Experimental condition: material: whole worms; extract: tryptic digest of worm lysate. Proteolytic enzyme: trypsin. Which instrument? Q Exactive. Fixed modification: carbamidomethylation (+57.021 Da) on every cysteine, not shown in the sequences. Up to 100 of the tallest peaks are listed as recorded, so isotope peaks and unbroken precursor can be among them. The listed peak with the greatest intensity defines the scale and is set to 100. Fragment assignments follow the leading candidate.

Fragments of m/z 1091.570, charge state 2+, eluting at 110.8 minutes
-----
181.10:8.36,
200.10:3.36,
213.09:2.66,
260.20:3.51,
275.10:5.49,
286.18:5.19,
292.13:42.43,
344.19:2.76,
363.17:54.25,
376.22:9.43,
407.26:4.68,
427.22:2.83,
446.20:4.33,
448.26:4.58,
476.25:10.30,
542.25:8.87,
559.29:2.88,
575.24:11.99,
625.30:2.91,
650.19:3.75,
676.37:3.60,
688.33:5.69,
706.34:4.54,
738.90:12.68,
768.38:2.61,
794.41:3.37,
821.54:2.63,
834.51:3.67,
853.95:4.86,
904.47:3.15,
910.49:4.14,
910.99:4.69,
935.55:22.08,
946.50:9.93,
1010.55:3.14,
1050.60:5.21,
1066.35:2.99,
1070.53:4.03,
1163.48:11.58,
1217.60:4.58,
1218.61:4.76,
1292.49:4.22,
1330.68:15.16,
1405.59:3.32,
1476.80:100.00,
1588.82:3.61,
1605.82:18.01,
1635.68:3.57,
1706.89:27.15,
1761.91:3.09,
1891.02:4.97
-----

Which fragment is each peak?
y2 = 260.20, y3 = 407.26, y7 = 834.51, y8 = 935.55, y9 = 1050.60, y13 = 1476.80, y13^2 = 738.90, y14 = 1605.82, y15 = 1706.89, y15^2 = 853.95, y16^2 = 910.49, y17 = 1891.02, b2 = 292.13, b3 = 363.17, b4 = 476.25, b6 = 706.34, y14-NH3 = 1588.82, y14-H2O^2 = 794.41, b2-NH3 = 275.10, b5-H2O = 559.29, b6-H2O = 688.33, a4 = 448.26, int(QA) = 200.10, int(ALT) = 286.18, int(PSEL) = 427.22, y16^2 iso1 = 910.99

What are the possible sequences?
YQALTEPSELDTGKELFIK, probability 99%

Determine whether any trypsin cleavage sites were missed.
1 (after K14).

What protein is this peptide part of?
Heat shock protein 90 (hsp-90, Q18688), residues 49 to 67.

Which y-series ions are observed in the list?
y2, y3, y7, y8, y9, y13, y14, y15, y16 and y17.

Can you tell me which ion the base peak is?
The peak at m/z 1476.80 is assigned to y13, which represents the last 13 residues (PSELDTGKELFIK), charge 1+.